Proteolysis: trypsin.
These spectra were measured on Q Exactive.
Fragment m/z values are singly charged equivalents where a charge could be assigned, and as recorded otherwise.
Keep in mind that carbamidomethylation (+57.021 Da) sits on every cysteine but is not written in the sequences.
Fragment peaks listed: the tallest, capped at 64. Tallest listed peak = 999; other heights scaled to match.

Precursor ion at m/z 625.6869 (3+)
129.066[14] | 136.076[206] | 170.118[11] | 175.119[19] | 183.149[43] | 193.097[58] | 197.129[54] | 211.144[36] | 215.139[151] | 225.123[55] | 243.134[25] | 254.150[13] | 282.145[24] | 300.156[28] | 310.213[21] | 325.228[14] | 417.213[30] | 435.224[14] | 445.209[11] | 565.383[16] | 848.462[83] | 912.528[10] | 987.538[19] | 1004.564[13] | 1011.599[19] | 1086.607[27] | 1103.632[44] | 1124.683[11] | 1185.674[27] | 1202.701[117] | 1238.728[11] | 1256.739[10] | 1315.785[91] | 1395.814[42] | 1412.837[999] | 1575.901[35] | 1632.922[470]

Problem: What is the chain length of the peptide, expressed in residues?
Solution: Peptide length = 17 residues.

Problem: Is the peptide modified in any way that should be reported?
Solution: Nope.

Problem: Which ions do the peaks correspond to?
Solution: {"136.076": "Imm-Y", "175.119": "y1", "183.149": "int PL-CO", "211.144": "int PL", "215.139": "a2", "225.123": "b2-H2O", "243.134": "b2", "282.145": "b3-H2O", "300.156": "b3", "310.213": "int PLV", "445.209": "b4-H2O", "565.383": "int PLVVR", "848.462": "y8", "987.538": "y9-NH3", "1004.564": "y9", "1086.607": "y10-NH3", "1103.632": "y10", "1185.674": "y11-NH3", "1202.701": "y11", "1315.785": "y12", "1395.814": "y13-NH3", "1412.837": "y13", "1575.901": "y14", "1632.922": "y15"}

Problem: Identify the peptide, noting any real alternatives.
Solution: EIGYPLVVRPSYVLGGR - near certain, 99%

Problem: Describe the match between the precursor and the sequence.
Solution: The deviation from the calculated m/z of 625.6877 is -1.4 ppm.

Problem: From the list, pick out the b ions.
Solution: b2 and b3.

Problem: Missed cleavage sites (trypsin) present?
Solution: None.

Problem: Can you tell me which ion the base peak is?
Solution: At m/z 1412.837: y13, corresponding to the last 13 residues (PLVVRPSYVLGGR), charge 1+.